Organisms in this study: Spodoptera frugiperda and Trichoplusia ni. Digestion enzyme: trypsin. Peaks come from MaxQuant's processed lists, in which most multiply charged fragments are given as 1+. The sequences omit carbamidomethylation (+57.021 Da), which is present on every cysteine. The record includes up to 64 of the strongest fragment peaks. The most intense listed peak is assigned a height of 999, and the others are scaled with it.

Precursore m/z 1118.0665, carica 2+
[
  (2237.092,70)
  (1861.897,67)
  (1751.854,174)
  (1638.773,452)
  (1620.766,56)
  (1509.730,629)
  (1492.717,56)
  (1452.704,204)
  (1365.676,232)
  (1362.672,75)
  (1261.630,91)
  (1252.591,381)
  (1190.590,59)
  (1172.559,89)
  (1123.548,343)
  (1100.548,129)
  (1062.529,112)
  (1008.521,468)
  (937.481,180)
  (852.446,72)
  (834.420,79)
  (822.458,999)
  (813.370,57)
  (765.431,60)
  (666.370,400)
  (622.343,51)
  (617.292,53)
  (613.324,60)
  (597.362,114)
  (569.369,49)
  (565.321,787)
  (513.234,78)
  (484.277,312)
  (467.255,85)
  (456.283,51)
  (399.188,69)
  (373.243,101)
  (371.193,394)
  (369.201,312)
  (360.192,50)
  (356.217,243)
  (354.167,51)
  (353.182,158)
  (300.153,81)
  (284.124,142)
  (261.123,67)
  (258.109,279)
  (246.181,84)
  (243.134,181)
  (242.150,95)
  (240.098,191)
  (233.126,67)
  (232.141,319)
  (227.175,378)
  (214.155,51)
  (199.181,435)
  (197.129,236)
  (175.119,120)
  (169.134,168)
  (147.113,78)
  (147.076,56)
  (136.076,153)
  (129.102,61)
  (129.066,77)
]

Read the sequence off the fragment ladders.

Precursor (2+) at m/z 1118.0665: neutral mass 2234.118 Da.

In the y series, reading runs from the C-terminus and begins at water plus a proton (19.018):
y1 175.119: +156.101 = R
y2 232.141: +57.022 = G
y3 369.201: +137.060 = H
y5 565.321: +196.120 = possibly P + V (order not shown)
y6 666.370: +101.049 = T
y7 765.431: +99.061 = V
y8 822.458: +57.027 = G
y9 937.481: +115.023 = D
y10 1008.521: +71.040 = A
y11 1123.548: +115.027 = D
y12 1252.591: +129.043 = E
y13 1365.676: +113.085 = L/I
y14 1452.704: +87.028 = S
y15 1509.730: +57.026 = G
y16 1638.773: +129.043 = E
y17 1751.854: +113.081 = L/I
The gap from the last y ion to the whole peptide (MH+) is 483.27, which corresponds to residues left unassigned

With a proton (1.007) as the starting point, the b ladder from the N-terminus reads:
b2 227.175: +226.168 = maybe L/I + L/I
b3 356.217: +129.042 = E
b4 484.277: +128.060 = Q
b5 597.362: +113.085 = L/I

Together the steps give [226.168]EQLEGSLEDADGVT[196.120]HGR, with each open stretch written as its mass. L = Leu or Ile.

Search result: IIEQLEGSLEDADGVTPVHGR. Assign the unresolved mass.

The gap of 226.168 is II, calculated 226.168.
The gap of 196.120 is PV, calculated 196.121.
Its calculated mass is 2234.118 Da, and the precursor gives 2234.118.

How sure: 99%
Peak annotations: internal PV-CO = 169.134 | y1 = 175.119 | internal PV = 197.129 | a2 = 199.181 | internal QL-CO = 214.155 | b2 = 227.175 | y2 = 232.141 | internal EQ-H2O = 240.098 | internal QL = 242.150 | internal IE = 243.134 | internal EQ = 258.109 | internal LEG = 300.153 | internal IEQ-H2O = 353.182 | b3 = 356.217 | y3 = 369.201 | internal IEQ = 371.193 | a4 = 456.283 | b4 = 484.277 | y5 = 565.321 | a5 = 569.369 | b5 = 597.362 | y6 = 666.370 | y7 = 765.431 | y8 = 822.458 | b8-H2O = 852.446 | y9 = 937.481 | y10 = 1008.521 | y11 = 1123.548 | y12 = 1252.591 | y13 = 1365.676 | y14 = 1452.704 | y15 = 1509.730 | y16-H2O = 1620.766 | y16 = 1638.773 | y17 = 1751.854 | y18-H2O = 1861.897